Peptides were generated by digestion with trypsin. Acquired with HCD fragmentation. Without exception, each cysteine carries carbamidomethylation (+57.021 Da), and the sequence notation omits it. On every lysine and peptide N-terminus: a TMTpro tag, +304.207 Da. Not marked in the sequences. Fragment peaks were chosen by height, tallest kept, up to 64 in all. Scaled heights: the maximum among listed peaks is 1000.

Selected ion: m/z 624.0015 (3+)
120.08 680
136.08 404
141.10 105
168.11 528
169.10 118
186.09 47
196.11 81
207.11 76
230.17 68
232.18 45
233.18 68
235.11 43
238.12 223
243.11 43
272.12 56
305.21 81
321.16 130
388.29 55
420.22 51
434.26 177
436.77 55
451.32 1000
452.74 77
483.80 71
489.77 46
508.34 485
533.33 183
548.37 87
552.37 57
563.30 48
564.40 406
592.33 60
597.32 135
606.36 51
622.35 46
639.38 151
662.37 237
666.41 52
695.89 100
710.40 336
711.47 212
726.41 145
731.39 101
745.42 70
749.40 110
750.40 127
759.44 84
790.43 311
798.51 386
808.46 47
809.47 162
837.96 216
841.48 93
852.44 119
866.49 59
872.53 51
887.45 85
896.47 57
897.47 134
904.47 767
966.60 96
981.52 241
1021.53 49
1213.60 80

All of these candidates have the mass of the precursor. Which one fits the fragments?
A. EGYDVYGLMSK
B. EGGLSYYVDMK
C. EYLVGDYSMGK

Answer: C

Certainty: 0.99
Peak assignments: 451.32 [y1], 508.34 [y2], 136.08 [Imm-Y], 710.40 [b3], 981.52 [b6], 434.26 [b1], 809.47 [b4], 639.38 [y3], 726.41 [y4], 597.32 [b2], 305.21 [whole tag], 1213.60 [b8-H2O], 866.49 [b5], 272.12 [VGD internal], 622.35 [y3-NH3]